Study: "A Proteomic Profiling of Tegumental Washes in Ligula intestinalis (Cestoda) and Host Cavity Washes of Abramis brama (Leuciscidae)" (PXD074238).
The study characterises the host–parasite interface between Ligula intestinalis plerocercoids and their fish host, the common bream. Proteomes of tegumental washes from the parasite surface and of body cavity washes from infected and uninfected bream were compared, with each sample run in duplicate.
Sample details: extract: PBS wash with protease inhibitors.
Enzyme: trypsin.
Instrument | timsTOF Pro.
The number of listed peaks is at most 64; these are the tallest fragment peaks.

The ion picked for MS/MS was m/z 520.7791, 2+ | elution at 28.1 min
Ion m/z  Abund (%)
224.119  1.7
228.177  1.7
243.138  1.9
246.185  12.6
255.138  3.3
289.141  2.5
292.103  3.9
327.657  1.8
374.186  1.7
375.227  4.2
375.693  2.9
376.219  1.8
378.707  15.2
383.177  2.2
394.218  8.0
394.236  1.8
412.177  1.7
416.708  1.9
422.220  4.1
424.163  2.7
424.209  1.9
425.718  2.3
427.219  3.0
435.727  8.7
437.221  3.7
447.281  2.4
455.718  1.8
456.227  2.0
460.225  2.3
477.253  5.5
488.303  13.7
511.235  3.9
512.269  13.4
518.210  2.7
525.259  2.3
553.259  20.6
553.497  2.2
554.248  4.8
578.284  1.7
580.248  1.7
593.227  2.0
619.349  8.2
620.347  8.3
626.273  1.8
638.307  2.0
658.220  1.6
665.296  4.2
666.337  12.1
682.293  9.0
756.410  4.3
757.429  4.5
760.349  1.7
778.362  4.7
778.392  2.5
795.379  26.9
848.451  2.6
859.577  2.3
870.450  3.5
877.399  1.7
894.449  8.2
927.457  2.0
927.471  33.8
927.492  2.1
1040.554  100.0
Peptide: LGNHMIEVK (high)
PTMs: none
Elemental formula: C45H77N13O13S
Mass error: -4.6 ppm
Cleavages seen: 8 of 8
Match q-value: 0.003
Cleavage: one end was not made by the enzyme
Order not fixed by the main ion series: none
Peak identities:
ion	m/z
precursor	1040.554
y8	927.471
b7	795.379
b5	553.259
y6++	378.707
y4	488.303
precursor-NH3++	512.269
y2	246.185
b6	666.337
y7++	435.727
y5	619.349
b8	894.449
a4	394.218
b7-NH3	778.362
y6	756.410
y3	375.227
b4	422.220
int. HMIE	511.235
y7	870.450
y7-NH3++	427.219
a5	525.259
y8-NH3++	455.718